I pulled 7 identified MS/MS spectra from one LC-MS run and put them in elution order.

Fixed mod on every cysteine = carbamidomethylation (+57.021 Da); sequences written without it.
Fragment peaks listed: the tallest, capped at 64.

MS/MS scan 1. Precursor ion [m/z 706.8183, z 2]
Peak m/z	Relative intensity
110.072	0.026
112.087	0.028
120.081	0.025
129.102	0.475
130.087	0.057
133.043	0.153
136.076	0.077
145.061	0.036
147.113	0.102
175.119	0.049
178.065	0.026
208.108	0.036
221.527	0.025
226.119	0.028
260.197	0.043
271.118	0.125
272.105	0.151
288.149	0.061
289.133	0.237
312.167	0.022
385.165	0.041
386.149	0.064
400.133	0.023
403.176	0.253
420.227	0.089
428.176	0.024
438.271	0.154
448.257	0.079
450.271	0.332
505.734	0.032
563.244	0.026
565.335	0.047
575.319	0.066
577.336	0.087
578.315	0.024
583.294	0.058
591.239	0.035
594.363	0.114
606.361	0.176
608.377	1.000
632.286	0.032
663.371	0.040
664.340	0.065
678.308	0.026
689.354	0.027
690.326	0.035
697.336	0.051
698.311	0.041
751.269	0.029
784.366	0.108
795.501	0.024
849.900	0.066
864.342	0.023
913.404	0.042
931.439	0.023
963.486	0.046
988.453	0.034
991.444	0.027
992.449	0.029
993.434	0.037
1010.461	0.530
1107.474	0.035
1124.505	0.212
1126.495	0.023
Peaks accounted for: 147.113 (y1+); 260.197 (y2+); 420.227 (y3+); 583.294 (y4+); 697.336 (y5+); 784.366 (y6+); 913.404 (y7+); 1010.461 (y8+); 505.734 (y8++); 1124.505 (y9+); 289.133 (b2+); 403.176 (b3+); 129.102 (y1-H2O+); 130.087 (y1-NH3+); 992.449 (y8-H2O+); 993.434 (y8-NH3+); 1107.474 (y9-NH3+); 272.105 (b2-NH3+); 385.165 (b3-H2O+); 386.149 (b3-NH3+); 133.043 (a1+); 698.311 (precursor-NH3++); 428.176 (internal-NPES); 591.239 (internal-PESNY); 751.269 (internal-PESNYC); 136.076 (Y immonium)
Possible sequences:
- CKNPESNYCLK: 0.99

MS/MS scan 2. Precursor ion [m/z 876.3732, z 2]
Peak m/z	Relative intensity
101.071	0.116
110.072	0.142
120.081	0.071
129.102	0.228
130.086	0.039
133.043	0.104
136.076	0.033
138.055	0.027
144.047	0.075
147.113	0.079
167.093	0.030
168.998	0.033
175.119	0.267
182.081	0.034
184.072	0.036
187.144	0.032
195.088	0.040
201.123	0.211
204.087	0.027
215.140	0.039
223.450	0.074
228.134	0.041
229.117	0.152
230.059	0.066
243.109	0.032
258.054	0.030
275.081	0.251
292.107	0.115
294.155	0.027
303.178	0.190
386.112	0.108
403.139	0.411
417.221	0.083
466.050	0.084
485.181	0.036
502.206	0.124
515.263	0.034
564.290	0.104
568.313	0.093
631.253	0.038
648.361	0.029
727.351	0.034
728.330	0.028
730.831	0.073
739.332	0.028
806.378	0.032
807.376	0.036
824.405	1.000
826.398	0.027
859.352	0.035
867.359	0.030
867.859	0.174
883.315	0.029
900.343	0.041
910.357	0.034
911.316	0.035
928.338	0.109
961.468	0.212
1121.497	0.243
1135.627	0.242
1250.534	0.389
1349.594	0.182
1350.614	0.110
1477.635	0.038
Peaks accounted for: 175.119 (y1+); 303.178 (y2+); 417.221 (y3+); 564.290 (y4+); 727.351 (y5+); 824.405 (y6+); 961.468 (y7+); 1121.497 (y8+); 1250.534 (y9+); 1349.594 (y10+); 739.332 (y11++); 275.081 (b2+); 403.139 (b3+); 502.206 (b4+); 631.253 (b5+); 928.338 (b7+); 807.376 (y6-NH3+); 730.831 (y11-NH3++); 258.054 (b2-NH3+); 386.112 (b3-NH3+); 485.181 (b4-NH3+); 911.316 (b7-NH3+); 133.043 (a1+); 900.343 (a7+); 867.359 (precursor-H2O++); 867.859 (precursor-NH3++); 201.123 (internal-VE-CO); 228.134 (internal-QV); 229.117 (internal-VE); 243.109 (internal-NQ); 101.071 (Q immonium); 110.072 (H immonium); 120.081 (F immonium); 136.076 (Y immonium)
Possible sequences:
- CNQVECHPYFNQR: 0.99

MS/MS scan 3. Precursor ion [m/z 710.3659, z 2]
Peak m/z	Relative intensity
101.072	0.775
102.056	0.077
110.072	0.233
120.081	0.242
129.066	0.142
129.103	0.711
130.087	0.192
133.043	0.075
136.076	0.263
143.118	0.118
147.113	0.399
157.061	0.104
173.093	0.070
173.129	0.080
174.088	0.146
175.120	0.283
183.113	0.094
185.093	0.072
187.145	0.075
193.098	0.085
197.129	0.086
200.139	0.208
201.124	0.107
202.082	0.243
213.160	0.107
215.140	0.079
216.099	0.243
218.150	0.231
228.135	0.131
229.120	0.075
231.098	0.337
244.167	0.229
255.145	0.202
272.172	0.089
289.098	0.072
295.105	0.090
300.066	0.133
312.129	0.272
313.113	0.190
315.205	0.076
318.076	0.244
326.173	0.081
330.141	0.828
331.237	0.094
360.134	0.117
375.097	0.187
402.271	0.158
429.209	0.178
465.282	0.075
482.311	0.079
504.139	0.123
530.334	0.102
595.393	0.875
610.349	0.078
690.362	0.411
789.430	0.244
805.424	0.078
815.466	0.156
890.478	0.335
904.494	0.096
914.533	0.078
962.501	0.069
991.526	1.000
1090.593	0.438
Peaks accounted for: 147.113 (y1+); 218.150 (y2+); 331.237 (y3+); 402.271 (y4+); 530.334 (y5+); 690.362 (y6+); 789.430 (y7+); 890.478 (y8+); 991.526 (y9+); 1090.593 (y10+); 202.082 (b2+); 330.141 (b3+); 429.209 (b4+); 129.103 (y1-H2O+); 130.087 (y1-NH3+); 200.139 (y2-H2O+); 201.124 (y2-NH3+); 312.129 (b3-H2O+); 313.113 (b3-NH3+); 174.088 (a2+); 216.099 (internal-SQ); 228.135 (internal-QV); 289.098 (internal-CQ); 360.134 (internal-CQA); 101.072 (Q immonium); 133.043 (C(cam) immonium)
Possible sequences:
- NSQVTTVCQALAK: 0.99

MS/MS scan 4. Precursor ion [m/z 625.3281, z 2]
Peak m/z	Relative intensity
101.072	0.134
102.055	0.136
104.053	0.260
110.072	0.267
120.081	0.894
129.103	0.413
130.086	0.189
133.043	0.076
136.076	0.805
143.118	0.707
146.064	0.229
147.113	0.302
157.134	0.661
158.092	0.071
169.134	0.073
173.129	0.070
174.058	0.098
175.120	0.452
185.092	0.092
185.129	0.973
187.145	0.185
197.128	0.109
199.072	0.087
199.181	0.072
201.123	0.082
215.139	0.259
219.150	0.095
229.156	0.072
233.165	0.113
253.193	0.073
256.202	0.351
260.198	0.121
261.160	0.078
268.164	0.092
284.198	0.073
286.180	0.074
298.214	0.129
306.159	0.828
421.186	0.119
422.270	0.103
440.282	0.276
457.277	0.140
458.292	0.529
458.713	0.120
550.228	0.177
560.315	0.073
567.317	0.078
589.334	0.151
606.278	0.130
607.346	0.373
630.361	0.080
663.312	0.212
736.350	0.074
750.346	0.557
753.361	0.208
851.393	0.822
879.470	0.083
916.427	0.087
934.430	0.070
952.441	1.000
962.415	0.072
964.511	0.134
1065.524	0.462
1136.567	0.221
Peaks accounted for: 175.120 (y1+); 306.159 (y2+); 421.186 (y3+); 550.228 (y4+); 663.312 (y5+); 750.346 (y6+); 851.393 (y7+); 952.441 (y8+); 1065.524 (y9+); 1136.567 (y10+); 185.129 (b2+); 298.214 (b3+); 158.092 (y1-NH3+); 934.430 (y8-H2O+); 157.134 (a2+); 173.129 (internal-SL-CO); 187.145 (internal-LT-CO); 197.128 (internal-LT-H2O); 201.123 (internal-SL); 215.139 (internal-LT); 102.055 (E immonium); 104.053 (M immonium)
Possible sequences:
- LALTTSLEDMR: 0.99

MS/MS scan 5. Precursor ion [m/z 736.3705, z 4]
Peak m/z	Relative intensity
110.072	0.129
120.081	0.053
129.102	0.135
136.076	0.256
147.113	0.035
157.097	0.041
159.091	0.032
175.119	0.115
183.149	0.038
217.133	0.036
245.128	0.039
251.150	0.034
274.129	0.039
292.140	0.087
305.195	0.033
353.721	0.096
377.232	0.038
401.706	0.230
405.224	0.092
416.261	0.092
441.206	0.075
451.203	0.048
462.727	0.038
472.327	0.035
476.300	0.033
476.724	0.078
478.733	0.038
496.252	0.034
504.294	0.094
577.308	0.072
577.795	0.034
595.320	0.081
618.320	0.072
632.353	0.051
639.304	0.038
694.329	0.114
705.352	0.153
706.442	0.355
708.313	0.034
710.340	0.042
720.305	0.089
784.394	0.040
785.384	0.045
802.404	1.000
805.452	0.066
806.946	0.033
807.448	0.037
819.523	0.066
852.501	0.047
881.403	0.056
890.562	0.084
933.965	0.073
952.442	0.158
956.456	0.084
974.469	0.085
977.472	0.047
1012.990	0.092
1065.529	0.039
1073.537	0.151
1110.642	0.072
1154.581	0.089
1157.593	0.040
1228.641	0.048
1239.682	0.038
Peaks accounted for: 175.119 (y1+); 416.261 (y3+); 618.320 (y5+); 705.352 (y6+); 802.404 (y7+); 401.706 (y7++); 1157.593 (y11+); 933.965 (y17++); 977.472 (b9+); 784.394 (y7-H2O+); 785.384 (y7-NH3+); 639.304 (internal-PFWAH); 710.340 (internal-PFWAHA); 110.072 (H immonium); 120.081 (F immonium); 159.091 (W immonium)
Possible sequences:
- [Acetyl]-PHLVQSDGTVPFWAHAGNAIPSSDQIR: 0.90

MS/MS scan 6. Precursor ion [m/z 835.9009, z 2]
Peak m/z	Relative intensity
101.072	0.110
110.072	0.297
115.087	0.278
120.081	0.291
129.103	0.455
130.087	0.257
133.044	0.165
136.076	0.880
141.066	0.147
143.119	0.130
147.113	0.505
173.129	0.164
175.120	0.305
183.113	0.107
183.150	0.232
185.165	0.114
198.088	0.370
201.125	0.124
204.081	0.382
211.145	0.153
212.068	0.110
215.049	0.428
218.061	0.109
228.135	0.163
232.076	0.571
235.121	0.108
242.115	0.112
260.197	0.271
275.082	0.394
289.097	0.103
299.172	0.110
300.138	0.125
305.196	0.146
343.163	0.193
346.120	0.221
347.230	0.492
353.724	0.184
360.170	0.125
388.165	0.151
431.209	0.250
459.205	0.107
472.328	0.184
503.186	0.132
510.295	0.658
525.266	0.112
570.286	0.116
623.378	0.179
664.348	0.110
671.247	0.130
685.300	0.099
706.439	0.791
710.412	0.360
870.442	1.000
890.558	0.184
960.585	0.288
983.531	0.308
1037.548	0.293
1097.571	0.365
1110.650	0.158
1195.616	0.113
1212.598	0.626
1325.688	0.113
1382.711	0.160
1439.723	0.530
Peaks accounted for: 147.113 (y1+); 260.197 (y2+); 347.230 (y3+); 510.295 (y4+); 623.378 (y5+); 710.412 (y6+); 870.442 (y7+); 983.531 (y8+); 1097.571 (y9+); 1212.598 (y10+); 1325.688 (y11+); 1382.711 (y12+); 1439.723 (y13+); 232.076 (b2+); 289.097 (b3+); 346.120 (b4+); 459.205 (b5+); 129.103 (y1-H2O+); 130.087 (y1-NH3+); 671.247 (b7-NH3+); 204.081 (a2+); 431.209 (a5+); 173.129 (internal-SI-CO); 183.113 (internal-SI-H2O); 201.125 (internal-SI); 218.061 (internal-CG); 228.135 (internal-NI); 275.082 (internal-CGG); 343.163 (internal-LDN); 388.165 (internal-NIC); 133.044 (C(cam) immonium); 136.076 (Y immonium)
Possible sequences:
- ACGGLDNICSIYSLK: 0.99

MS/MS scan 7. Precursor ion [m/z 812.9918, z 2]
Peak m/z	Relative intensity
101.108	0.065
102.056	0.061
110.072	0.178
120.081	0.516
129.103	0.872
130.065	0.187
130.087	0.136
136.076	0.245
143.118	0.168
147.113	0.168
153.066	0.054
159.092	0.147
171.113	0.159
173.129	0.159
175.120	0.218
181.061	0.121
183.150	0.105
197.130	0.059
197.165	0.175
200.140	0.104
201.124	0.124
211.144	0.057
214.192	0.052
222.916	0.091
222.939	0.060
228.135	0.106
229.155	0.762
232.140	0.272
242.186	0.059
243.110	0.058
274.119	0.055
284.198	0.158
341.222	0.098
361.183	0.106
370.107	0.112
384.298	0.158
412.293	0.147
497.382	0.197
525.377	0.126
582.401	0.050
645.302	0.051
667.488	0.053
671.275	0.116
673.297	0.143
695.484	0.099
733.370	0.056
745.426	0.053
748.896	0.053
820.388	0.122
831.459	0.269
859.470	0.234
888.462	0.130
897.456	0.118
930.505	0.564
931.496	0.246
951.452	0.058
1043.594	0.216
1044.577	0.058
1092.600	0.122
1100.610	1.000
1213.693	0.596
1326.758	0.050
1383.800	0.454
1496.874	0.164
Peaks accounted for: 175.120 (y1+); 232.140 (y2+); 361.183 (y3+); 745.426 (y7+); 859.470 (y8+); 930.505 (y9+); 1043.594 (y10+); 1100.610 (y11+); 1213.693 (y12+); 1326.758 (y13+); 1383.800 (y14+); 1496.874 (y15+); 242.186 (b2+); 412.293 (b4+); 525.377 (b5+); 582.401 (b6+); 695.484 (b7+); 101.108 (a1+); 214.192 (a2+); 384.298 (a4+); 497.382 (a5+); 667.488 (a7+); 284.198 (internal-LGL); 341.222 (internal-GLLG); 102.056 (E immonium)
Possible sequences:
- KLGLLGLANSLAIEGR: 0.99

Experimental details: Sample: Homo sapiens. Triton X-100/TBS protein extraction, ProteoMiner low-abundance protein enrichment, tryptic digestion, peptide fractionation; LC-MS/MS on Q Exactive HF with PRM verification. Experimental condition: material: liver tissue; method: LC-MS/MS, Q Exactive HF. The spectra were recorded with HCD fragmentation.